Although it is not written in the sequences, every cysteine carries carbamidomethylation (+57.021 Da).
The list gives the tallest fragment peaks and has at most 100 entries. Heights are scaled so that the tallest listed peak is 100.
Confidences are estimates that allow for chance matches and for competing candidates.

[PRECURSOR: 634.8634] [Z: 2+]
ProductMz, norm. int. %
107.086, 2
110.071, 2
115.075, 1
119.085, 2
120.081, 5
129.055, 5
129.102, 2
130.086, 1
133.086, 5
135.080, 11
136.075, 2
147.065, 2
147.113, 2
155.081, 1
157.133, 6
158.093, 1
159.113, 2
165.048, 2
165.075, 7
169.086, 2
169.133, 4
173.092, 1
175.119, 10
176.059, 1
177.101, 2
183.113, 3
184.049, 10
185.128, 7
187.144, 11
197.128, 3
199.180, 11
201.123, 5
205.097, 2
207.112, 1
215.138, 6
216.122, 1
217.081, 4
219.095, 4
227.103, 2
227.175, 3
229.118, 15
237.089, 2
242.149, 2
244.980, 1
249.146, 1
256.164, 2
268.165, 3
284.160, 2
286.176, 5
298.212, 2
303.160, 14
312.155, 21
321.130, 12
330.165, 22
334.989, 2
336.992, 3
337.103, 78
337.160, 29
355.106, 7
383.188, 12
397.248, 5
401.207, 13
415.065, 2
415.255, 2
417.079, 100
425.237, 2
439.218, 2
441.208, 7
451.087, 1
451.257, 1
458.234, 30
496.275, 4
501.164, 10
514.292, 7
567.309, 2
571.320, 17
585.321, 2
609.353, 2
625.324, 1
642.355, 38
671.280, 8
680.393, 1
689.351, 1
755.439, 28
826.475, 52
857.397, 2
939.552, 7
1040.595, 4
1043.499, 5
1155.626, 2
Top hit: LDTIAIALGPER
Posterior probability: 0.99
Formula: C56H97N15O18
Theoretical neutral mass: 1267.7136 Da
Precursor error: -1.1 ppm
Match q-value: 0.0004
From protein: Protein phosphatase 2A structural subunit (DASC09_000240, A0AAV5QED0)
Location: 45-56
Neutral mass: 1267.712 Da
Interpreted peaks: 158.093 = y1-17, 175.119 = y1, 201.123 = a2, 229.118 = b2, 242.149 = ALG internal, 256.164 = AIA internal, 268.165 = LGP internal, 286.176 = TIA internal, 298.212 = IAI internal, 312.155 = b3-18, 330.165 = b3, 425.237 = b4-18, 441.208 = y4-17, 458.234 = y4, 496.275 = b5-18, 571.320 = y5, 609.353 = b6-18, 625.324 = y6-17, 642.355 = y6, 680.393 = b7-18, 755.439 = y7, 826.475 = y8, 939.552 = y9, 1040.595 = y10, 1155.626 = y11

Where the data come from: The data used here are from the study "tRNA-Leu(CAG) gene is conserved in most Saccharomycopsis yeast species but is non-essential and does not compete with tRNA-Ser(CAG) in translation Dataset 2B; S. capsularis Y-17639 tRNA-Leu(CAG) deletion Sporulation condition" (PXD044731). Sampled organism(s): Saccharomycopsis capsularis. Proteolysis was carried out with trypsin. Source instrument: Q Exactive. Peaks come from MaxQuant's processed lists, in which most multiply charged fragments are given as 1+.